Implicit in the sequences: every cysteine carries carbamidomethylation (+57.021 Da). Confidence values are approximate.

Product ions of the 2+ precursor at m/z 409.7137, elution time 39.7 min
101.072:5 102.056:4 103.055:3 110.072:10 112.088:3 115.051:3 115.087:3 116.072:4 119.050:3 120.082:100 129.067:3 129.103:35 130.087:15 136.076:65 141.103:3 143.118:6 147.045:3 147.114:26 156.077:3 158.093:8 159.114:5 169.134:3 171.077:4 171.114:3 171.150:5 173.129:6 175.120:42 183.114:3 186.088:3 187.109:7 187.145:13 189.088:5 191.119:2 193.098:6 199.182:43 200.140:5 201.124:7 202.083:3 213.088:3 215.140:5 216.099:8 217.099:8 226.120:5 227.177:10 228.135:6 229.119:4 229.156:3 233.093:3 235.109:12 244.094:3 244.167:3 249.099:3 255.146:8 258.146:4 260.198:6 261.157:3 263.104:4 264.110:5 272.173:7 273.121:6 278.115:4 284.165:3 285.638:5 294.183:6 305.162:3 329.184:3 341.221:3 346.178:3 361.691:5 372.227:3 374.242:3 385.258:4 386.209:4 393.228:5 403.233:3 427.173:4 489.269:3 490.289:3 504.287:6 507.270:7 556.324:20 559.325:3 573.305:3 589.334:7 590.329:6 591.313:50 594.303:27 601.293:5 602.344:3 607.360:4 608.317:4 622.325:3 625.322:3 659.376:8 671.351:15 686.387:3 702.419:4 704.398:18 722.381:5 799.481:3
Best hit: FDGNLPR
Assignment confidence: 0.95
Next best: none
Modified residues: none
Molecular formula: C36H55N11O11
Calculated mass: 817.4083 Da
Error: +5.6 ppm
Explained intensity: 26%
Backbone bonds with an ion: 5 of 6
Protein match: Golgi apparatus membrane protein TVP18 (TVP18, Q5APC0)
Precursor neutral mass: 817.413 Da
Peak assignments: 175.12 [y1 +R]; 272.17 [y2 +P]; 385.26 [y3 +L]; 556.32 [y5 +GN]; 671.35 [y6 +D]; 263.10 [b2 +FD]; 158.09 [y1-NH3]; 255.15 [y2-NH3]; 235.11 [a2]; 112.09 [immonium R-NH3]; 120.08 [immonium F]

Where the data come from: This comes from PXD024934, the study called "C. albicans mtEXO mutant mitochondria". organism=Candida albicans. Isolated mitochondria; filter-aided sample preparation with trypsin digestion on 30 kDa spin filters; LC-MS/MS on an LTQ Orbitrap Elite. Recorded for this sample: material: isolated mitochondria; extract: FASP trypsin digest. The digestion used trypsin. Peptides were fragmented with HCD and the spectra were recorded on LTQ Orbitrap Elite.